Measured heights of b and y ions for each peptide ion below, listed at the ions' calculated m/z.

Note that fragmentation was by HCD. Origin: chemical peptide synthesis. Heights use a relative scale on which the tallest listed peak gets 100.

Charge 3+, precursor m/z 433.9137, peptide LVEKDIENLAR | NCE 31
175.119 42 y1
180.124 4 y3++
213.160 34 b2
246.156 41 y2
359.240 35 y3
471.251 21 b8++
473.283 99 y4
479.769 65 y8++
544.291 47 y9++
585.324 31 b5
593.825 45 y10++
602.326 67 y5
698.408 16 b6
715.410 34 y6
830.437 100 y7
958.532 13 y8

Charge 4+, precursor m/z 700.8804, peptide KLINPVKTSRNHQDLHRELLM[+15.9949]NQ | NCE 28
147.076 100 y1
242.186 11 b2
261.119 25 y2
355.270 8 b3
408.155 10 y3
469.313 7 b4
544.637 10 b14+++
585.308 7 y9++
723.066 8 b18+++
760.761 14 b19+++
778.069 12 y19+++
798.456 35 b20+++
816.084 19 y20+++
816.452 32 b14++
853.778 13 y21+++
885.482 43 b22+++
891.473 18 y22+++

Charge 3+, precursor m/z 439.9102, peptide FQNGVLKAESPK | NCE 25
147.113 16 y1
244.166 6 y2
276.134 21 b2
331.198 7 y3
386.732 3 y7++
436.266 4 y8++
460.240 2 y4
464.777 14 y9++
521.798 100 y10++
531.277 19 y5
546.267 5 b5
585.828 47 y11++
659.372 10 y6
772.456 14 y7
928.546 2 y9

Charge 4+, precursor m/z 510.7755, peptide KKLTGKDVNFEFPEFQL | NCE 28
129.102 15 b2++
132.102 36 y1
260.160 6 y2
370.281 3 b3
377.889 2 b10+++
420.903 12 b11+++
469.926 8 b12+++
492.795 14 b9++
545.291 5 b14+++
566.330 26 b10++
630.851 64 b11++
633.324 25 y5
704.385 100 b12++
752.912 4 b13++
780.393 13 y6
817.433 78 b14++
890.967 6 b15++

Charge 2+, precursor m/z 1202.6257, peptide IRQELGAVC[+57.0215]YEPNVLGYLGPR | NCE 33
175.119 10 y1
270.192 15 b2
272.172 8 y2
329.193 15 y3
398.251 6 b3
442.277 10 y4
527.294 26 b4
605.341 6 y5
640.378 8 b5
660.324 4 b11++
662.362 17 y6
697.399 7 b6
768.436 9 b7
775.446 8 y7
815.406 8 b14++
867.505 14 b8
874.515 8 y8
1027.535 8 b9
1085.610 100 y10
1146.084 6 y20++
1190.599 11 b10
1214.653 18 y11
1319.641 64 b11
1377.716 19 y12
1530.737 7 b13
1537.747 31 y13
1629.805 9 b14
1636.815 17 y14
1707.852 8 y15
1742.889 8 b15
1764.874 24 y16
1877.958 15 y17

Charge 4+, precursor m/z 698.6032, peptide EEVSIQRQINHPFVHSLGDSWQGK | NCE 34
147.113 87 y1
204.134 100 y2
259.092 97 b2
332.193 27 y3
518.272 20 y4
557.767 23 y10++
605.304 53 y5
607.302 28 y11++
667.844 37 b11++
686.336 18 b6
720.331 19 y6
729.362 51 y13++
745.379 21 y19+++
777.353 77 y7
812.084 21 y21+++
839.439 44 b14++
890.437 51 y8
977.469 66 y9
1114.528 34 y10
1197.622 21 b10
1213.596 16 y11
1334.681 22 b11

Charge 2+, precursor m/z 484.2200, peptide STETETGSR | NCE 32
175.119 34 y1
189.087 36 b2
319.172 18 y3
420.220 48 y4
549.263 33 y5
650.310 96 y6
706.289 19 b7
779.353 100 y7

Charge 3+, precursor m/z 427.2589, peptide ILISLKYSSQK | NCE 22
147.113 2 y1
225.121 1 y4++
227.175 22 b2
275.171 1 y2
306.653 1 y5++
334.739 1 b6++
340.259 1 b3
362.203 1 y3
370.701 1 y6++
416.271 1 b7++
449.235 2 y4
470.759 21 y8++
527.301 100 y9++
540.376 1 b5
583.843 41 y10++
612.299 3 y5
668.471 1 b6
740.394 1 y6
853.478 1 y7
940.510 2 y8
1053.594 1 y9

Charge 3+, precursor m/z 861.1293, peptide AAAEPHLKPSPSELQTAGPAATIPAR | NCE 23
143.081 5 b2
175.119 8 y1
214.119 8 b3
343.161 14 b4
343.209 35 y3
398.737 20 y8++
427.248 5 y9++
456.293 4 y4
513.291 3 y11++
557.341 13 y5
577.320 3 y12++
628.378 11 y6
658.336 14 b13++
690.357 13 b7
714.878 21 b14++
778.907 44 b15++
790.426 7 y16++
796.468 64 y8
818.452 8 b8
829.431 45 b16++
853.489 100 y9
864.949 44 b17++
893.460 42 b18++
924.526 48 y10
946.515 4 y19++
977.505 6 b20++
1002.537 4 b10
1013.024 14 b21++
1025.574 42 y11
1063.547 5 b22++
1120.113 22 y22++
1153.632 21 y12
1220.153 4 y24++
1315.664 9 b13
1428.748 10 b14
1785.913 5 b18

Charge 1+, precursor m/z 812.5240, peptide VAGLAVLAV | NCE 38
118.086 2 y1
171.113 58 b2
189.123 8 y2
228.134 72 b3
302.207 2 y3
341.218 66 b4
412.255 100 b5
511.324 14 b6
624.408 2 b7